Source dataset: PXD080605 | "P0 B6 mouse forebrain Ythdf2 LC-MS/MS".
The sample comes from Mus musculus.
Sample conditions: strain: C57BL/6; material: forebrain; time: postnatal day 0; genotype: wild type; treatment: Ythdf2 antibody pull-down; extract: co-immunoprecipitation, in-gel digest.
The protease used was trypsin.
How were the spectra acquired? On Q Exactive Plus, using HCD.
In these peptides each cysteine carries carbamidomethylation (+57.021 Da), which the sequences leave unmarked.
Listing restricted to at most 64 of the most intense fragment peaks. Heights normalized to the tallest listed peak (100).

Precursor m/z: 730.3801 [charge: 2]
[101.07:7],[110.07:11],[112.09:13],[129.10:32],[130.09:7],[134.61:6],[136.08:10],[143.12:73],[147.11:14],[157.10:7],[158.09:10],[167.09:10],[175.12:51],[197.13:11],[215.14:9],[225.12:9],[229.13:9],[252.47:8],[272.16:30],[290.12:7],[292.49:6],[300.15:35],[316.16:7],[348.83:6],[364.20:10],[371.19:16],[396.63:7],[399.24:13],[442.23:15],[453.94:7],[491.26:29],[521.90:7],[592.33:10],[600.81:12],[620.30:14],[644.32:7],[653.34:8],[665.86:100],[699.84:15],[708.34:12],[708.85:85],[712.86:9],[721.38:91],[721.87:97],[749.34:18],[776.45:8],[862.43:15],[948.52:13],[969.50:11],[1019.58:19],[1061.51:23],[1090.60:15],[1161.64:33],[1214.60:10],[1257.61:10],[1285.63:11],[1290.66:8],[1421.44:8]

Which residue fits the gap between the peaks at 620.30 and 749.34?
With a residue mass of 129.04, glutamate (E) matches the gap of 129.04.

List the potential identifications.
ELRAQLEEASSAR 99%

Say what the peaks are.
imm(Q) 101.07; imm(R-NH3) 112.09; y1-NH3+ 158.09; y1+ 175.12; a2+ 215.14; b2-H2O+ 225.12; y2-NH3+ 229.13; y3-NH3+ 316.16; int(QLE) 371.19; b3+ 399.24; int(AQLE) 442.23; y5+ 491.26; y11-NH3++ 600.81; y6+ 620.30; y12++ 665.86; p-H2O++ 721.38; p-NH3++ 721.87; y7+ 749.34; y8+ 862.43; b8+ 969.50; y10+ 1061.51; b11+ 1214.60; b12+ 1285.63

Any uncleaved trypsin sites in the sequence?
Number missed: 1, directly after R3.